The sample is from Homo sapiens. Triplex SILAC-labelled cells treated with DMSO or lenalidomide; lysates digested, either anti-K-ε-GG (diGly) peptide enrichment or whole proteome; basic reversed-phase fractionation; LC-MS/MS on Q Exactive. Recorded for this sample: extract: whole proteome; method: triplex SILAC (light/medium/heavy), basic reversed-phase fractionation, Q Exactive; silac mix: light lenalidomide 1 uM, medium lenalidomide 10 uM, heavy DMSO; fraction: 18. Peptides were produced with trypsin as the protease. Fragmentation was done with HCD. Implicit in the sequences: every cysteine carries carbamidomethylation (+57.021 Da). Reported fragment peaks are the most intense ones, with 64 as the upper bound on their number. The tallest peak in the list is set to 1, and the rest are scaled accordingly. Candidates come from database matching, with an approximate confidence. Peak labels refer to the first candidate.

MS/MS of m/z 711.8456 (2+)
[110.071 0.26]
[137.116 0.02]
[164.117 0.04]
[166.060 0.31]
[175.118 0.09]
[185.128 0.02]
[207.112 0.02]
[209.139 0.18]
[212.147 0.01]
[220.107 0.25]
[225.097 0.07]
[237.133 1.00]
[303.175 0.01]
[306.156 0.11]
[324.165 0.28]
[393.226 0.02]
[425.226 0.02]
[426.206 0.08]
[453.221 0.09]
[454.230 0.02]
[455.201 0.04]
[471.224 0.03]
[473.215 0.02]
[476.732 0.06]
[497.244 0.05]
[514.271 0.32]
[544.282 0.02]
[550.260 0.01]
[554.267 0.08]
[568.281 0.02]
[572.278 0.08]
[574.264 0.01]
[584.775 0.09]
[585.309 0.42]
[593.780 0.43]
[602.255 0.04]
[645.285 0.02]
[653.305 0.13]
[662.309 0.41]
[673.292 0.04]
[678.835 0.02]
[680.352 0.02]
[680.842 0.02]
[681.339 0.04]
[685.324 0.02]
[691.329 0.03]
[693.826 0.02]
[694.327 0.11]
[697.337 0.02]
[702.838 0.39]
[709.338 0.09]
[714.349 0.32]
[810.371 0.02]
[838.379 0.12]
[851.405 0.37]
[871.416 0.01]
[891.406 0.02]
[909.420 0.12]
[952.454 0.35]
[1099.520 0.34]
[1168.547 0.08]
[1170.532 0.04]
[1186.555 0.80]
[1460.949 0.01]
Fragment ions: 110.071 = Imm-H; 175.118 = y1; 209.139 = a2; 225.097 = internal HS; 237.133 = b2; 303.175 = y2; 306.156 = b3-H2O; 324.165 = b3; 426.206 = y7++; 453.221 = b4-H2O; 476.732 = y8++; 497.244 = y4-NH3; 514.271 = y4; 544.282 = a5; 550.260 = y9++; 554.267 = b5-H2O; 568.281 = y5-NH3; 572.278 = b5; 584.775 = y10-H2O++; 585.309 = y5; 593.780 = y10++; 653.305 = y11-H2O++; 662.309 = y11++; 681.339 = a6; 691.329 = b6-H2O; 702.838 = prec-H2O++; 709.338 = b6; 714.349 = y6; 838.379 = b7; 851.405 = y7; 891.406 = b8-H2O; 909.420 = b8; 952.454 = y8; 1099.520 = y9; 1168.547 = y10-H2O; 1186.555 = y10
Best match: VHSFTHEAPNQR 99%
Formula: C61H91N21O19
Intensity explained: 85%
Bond coverage: 10 of 11
Precursor neutral mass: 1421.677 Da